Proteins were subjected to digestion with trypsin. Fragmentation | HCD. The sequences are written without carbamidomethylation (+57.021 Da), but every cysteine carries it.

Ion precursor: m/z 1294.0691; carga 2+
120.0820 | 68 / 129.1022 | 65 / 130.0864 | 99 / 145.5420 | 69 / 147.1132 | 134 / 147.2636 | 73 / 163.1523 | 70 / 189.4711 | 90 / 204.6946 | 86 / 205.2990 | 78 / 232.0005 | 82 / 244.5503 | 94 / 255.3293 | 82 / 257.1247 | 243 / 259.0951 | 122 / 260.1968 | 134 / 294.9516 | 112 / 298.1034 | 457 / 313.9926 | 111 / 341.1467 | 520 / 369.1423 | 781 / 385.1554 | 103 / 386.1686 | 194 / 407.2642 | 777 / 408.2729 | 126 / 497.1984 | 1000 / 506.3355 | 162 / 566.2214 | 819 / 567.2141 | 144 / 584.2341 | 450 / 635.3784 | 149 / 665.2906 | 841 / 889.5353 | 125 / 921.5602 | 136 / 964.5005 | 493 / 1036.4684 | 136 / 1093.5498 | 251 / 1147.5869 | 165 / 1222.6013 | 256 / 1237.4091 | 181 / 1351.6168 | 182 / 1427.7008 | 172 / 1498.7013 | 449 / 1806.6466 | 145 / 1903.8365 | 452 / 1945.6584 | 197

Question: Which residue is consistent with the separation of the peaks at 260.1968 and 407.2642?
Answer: Observed difference: 147.0674. Matching residue: phenylalanine (F). Residue mass: 147.0684.

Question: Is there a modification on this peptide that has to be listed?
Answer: No modifications to list.

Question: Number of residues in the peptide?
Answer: 22 residues.

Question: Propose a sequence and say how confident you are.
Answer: QEGAQSVEEMFEEEAEEEVFLK
How sure: 90%

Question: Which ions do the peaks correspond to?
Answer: 147.1132: y1 +K | 260.1968: y2 +L | 407.2642: y3 +F | 506.3355: y4 +V | 635.3784: y5 +E | 964.5005: y8 +AEE | 1093.5498: y9 +E | 1498.7013: y12 +FEE | 386.1686: b4 | 129.1022: y1-H2O | 130.0864: y1-NH3 | 298.1034: b3-NH3 | 369.1423: b4-NH3 | 497.1984: b5-NH3 | 584.2341: b6-NH3 | 257.1247: int. GAQ | 259.0951: int. EE | 120.0820: imm(F)

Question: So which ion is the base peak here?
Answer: The peak at m/z 497.1984 belongs to b5-NH3, i.e. the first 5 residues (QEGAQ), charge 1+ after loss of ammonia.

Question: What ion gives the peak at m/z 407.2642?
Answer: The peak at m/z 407.2642 belongs to y3, i.e. the last 3 residues (FLK), charge 1+.

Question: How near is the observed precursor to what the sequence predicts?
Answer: The theoretical value, m/z 1294.0732, yields a relative error of -3.2 ppm.

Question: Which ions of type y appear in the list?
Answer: y1, y2, y3, y4, y5, y8, y9 and y12.